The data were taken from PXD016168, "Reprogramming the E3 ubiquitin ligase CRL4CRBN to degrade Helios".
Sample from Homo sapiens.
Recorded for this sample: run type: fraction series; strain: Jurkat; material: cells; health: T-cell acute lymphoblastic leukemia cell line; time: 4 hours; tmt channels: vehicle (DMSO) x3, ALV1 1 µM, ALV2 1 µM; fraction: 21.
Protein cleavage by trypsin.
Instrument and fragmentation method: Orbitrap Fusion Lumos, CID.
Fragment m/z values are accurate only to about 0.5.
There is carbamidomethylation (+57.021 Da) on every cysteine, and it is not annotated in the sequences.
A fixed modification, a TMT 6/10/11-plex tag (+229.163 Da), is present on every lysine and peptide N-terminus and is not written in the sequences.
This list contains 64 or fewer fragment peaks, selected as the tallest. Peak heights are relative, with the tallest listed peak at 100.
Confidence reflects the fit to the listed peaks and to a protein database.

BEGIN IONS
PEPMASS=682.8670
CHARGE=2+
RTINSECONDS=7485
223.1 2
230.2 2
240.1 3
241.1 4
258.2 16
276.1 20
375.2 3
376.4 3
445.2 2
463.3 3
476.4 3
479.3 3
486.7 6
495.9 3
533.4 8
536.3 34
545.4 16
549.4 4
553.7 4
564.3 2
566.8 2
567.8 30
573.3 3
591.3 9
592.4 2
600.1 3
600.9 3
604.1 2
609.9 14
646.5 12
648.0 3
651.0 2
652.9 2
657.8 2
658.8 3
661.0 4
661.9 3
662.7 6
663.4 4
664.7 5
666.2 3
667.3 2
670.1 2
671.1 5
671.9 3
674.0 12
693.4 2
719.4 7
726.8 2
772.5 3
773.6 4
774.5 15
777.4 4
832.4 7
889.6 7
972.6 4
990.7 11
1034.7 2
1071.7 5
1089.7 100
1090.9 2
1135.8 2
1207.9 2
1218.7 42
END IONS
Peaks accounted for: 276.1 [y2], 375.2 [y3], 476.4 [y4], 591.3 [y5], 719.4 [y6], 832.4 [y7], 533.4 [b3], 646.5 [b4], 774.5 [b5], 889.6 [b6], 990.7 [b7], 1089.7 [b8], 1218.7 [b9], 258.2 [y2-H2O], 573.3 [y5-H2O], 972.6 [b7-H2O], 1071.7 [b8-H2O], 674.0 [p-H2O^2], 592.4 [y5 iso1], 1090.9 [b8 iso1]
Possible identities: {"GFVLQDTVEQ": "99%"}
Molecular formula: C58[13C]4H98N13[15N]O20
Matched intensity: 57%
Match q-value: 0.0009
From protein: Methionine--tRNA ligase, cytoplasmic (MARS1, P56192)
Location: 377-386
Taxon: Homo sapiens
Measured neutral mass: 1363.719 Da
Termini: one end was not made by the enzyme
Order taken from the database: G1-V3